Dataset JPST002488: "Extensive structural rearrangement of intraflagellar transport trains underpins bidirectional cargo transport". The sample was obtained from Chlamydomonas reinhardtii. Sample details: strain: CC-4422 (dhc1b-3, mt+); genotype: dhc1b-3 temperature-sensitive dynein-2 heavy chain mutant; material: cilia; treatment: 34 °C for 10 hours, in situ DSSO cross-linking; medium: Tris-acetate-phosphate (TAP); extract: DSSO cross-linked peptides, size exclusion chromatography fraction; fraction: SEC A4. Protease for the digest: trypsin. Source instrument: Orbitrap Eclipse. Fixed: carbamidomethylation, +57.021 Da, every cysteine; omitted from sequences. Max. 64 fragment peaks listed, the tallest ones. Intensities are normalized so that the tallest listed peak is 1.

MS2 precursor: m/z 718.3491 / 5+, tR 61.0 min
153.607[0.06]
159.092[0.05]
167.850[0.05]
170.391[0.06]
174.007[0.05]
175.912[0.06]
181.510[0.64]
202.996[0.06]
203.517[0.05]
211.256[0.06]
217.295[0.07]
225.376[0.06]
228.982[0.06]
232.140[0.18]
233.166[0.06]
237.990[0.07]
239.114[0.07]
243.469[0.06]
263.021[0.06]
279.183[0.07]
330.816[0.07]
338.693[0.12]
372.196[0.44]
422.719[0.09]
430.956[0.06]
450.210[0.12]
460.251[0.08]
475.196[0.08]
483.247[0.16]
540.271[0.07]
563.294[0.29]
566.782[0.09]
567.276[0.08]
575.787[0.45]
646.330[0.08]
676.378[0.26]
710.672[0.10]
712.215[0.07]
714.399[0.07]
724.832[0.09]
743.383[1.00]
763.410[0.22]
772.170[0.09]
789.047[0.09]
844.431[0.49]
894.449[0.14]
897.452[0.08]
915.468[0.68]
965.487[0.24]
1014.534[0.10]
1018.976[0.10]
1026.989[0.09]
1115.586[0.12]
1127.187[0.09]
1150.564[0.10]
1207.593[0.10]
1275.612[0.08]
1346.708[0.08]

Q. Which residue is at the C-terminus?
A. R (arginine).

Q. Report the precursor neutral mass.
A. 3586.709 Da, found by subtracting 1.00728 from the m/z and multiplying the difference by 5.

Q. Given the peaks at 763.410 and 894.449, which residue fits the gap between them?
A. That is a gap of 131.039, so it matches methionine (M) (residue mass 131.040).

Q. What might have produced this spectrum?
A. HTGPGILSMANAGPNTNGSQFFICTVATPWLDGR 99%

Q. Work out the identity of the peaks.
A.
mz,ion
159.092,Imm-W
232.140,y2
239.114,b2
338.693,b7²⁺
372.196,y6²⁺
422.719,y7²⁺
450.210,b5
460.251,y4
483.247,b10²⁺
540.271,b11²⁺
563.294,b6
566.782,b12-H2O²⁺
567.276,b12-NH3²⁺
575.787,b12²⁺
646.330,y5
676.378,b7
743.383,y6
763.410,b8
844.431,y7
894.449,b9
897.452,y8-H2O
915.468,y8
965.487,b10
1014.534,y9
1026.989,b21²⁺
1115.586,y10
1150.564,b12
1207.593,b13
1275.612,y11

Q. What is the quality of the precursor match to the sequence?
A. Calculated m/z: 718.3490; error: +0.2 ppm.

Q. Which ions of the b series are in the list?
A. b2, b5, b6, b7, b8, b9, b10, b11, b12, b13 and b21.

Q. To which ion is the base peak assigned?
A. For m/z 743.383, the assignment is y6: the last 6 residues (PWLDGR), charge 1+.